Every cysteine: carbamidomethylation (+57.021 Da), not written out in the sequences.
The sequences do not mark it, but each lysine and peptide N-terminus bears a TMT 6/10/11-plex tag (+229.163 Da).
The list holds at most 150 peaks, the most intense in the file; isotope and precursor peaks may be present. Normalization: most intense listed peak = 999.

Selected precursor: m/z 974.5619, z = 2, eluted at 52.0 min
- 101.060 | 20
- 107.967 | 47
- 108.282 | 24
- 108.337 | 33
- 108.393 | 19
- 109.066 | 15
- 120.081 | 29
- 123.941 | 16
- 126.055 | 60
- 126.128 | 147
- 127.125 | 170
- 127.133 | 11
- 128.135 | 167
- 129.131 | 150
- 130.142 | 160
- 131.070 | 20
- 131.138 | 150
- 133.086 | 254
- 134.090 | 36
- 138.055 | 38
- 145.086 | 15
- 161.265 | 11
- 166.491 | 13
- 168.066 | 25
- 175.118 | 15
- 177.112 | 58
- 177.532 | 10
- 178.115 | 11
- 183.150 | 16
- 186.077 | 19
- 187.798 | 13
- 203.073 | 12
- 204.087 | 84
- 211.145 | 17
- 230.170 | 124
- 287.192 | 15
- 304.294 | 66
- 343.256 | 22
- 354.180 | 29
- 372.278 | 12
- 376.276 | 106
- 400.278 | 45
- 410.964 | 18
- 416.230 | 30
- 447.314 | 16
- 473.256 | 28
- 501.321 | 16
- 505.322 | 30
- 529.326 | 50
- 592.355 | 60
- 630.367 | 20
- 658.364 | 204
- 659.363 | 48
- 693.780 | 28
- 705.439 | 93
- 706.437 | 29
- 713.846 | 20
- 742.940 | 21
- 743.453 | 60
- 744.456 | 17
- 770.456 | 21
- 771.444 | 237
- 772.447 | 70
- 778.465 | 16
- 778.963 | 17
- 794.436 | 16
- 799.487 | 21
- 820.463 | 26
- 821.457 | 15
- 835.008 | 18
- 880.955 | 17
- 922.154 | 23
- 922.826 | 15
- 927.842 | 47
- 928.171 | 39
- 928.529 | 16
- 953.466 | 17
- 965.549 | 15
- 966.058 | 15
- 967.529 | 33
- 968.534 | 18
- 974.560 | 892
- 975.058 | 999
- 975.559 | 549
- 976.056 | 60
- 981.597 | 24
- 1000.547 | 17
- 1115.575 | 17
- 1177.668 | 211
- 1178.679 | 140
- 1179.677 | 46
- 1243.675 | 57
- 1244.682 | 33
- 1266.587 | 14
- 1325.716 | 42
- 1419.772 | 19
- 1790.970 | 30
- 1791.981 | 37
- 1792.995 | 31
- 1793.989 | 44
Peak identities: 376.28 [y1 +K], 505.32 [y2 +E], 592.36 [y3 +S], 705.44 [y4 +I], 820.46 [y5 +D], 967.53 [y6 +F], 1177.67 [y8 +PI], 1419.77 [y10 +EI], 287.19 [b1 +G], 400.28 [b2 +L], 529.33 [b3 +E], 658.36 [b4 +E], 771.44 [b5 +I], 981.60 [b7 +PI], 1243.68 [b9 +FD], 372.28 [a2], 501.32 [a3], 630.37 [a4], 743.45 [a5], 965.55 [parent-H2O^2], 974.56 [parent^2], 183.15 [internal IP-CO], 211.15 [internal IP], 120.08 [imm(F)], 230.17 [whole tag], 126.13 [reporter ion], 127.13 [reporter ion], 127.13 [reporter ion], 128.14 [reporter ion], 129.13 [reporter ion], 130.14 [reporter ion], 131.14 [reporter ion], 659.36 [b4 isotope], 706.44 [y4 isotope], 744.46 [a5 isotope], 772.45 [b5 isotope], 966.06 [parent-H2O^2 isotope], 968.53 [y6 isotope], 975.06 [parent^2 isotope], 975.56 [parent^2 2nd isotope], 976.06 [parent^2 3rd isotope], 1178.68 [y8 isotope], 1179.68 [y8 2nd isotope], 1244.68 [b9 isotope]
Proposed peptide: GLEEIPIFDISEK
Match confidence: firm
Alternatives: none found
Elemental formula: C84[13C]8H148N16[15N]2O27
Monoisotopic mass: 1947.0970 Da
Precursor mass error: +6.3 ppm
Backbone bonds with an ion: 11 of 12
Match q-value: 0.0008
Measured neutral mass: 1947.109 Da

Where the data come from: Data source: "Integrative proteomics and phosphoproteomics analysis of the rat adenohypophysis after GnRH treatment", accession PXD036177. Sample from Rattus norvegicus. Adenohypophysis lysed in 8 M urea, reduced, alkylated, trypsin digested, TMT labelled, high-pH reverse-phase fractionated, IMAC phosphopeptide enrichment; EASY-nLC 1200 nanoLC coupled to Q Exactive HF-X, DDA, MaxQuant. Experimental condition: material: adenohypophysis; multiplexed conditions: negative control and GnRH (gonadorelin) treated. Digestion enzyme: trypsin. The fragmentation method was HCD.